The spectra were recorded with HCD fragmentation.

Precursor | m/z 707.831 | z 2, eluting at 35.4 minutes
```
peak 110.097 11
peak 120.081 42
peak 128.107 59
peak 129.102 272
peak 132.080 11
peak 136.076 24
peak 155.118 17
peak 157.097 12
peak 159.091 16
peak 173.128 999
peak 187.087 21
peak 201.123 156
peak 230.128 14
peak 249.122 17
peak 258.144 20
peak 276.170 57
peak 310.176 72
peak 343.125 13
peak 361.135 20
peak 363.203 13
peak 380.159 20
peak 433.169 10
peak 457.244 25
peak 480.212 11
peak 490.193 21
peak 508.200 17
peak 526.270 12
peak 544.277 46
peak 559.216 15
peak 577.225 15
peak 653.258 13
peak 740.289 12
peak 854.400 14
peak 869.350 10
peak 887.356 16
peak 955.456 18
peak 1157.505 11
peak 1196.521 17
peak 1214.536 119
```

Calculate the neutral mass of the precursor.
1413.647 Da, found by subtracting 1.00728 from the m/z and multiplying the difference by 2.

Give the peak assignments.
ion	m/z
y2	310.176
y3	457.244
y4	544.277
y6	854.400
y7	955.456
y9	1157.505
y10	1214.536
b2	201.123
b3	258.144
y4-H2O	526.270
y10-H2O	1196.521
a2	173.128
internal-VG-CO	129.102
internal-VG	157.097
internal-TF	249.122
internal-FK	276.170
internal-GSDT	361.135
internal-SFK	363.203
F immonium	120.081
Y immonium	136.076

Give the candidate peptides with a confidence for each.
TVGSDTFYSFKY
Probability: 99%

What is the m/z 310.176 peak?
The peak at m/z 310.176 is assigned to y2, which represents the last 2 residues (KY), charge 1+.

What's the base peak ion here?
m/z 173.128 is assigned as a2, that is, the first 2 residues (TV), charge 1+, minus CO.

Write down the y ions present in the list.
y2, y3, y4, y6, y7, y9 and y10.

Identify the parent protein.
Kininogen-1 (KNG1, P01042), residues 65 to 76.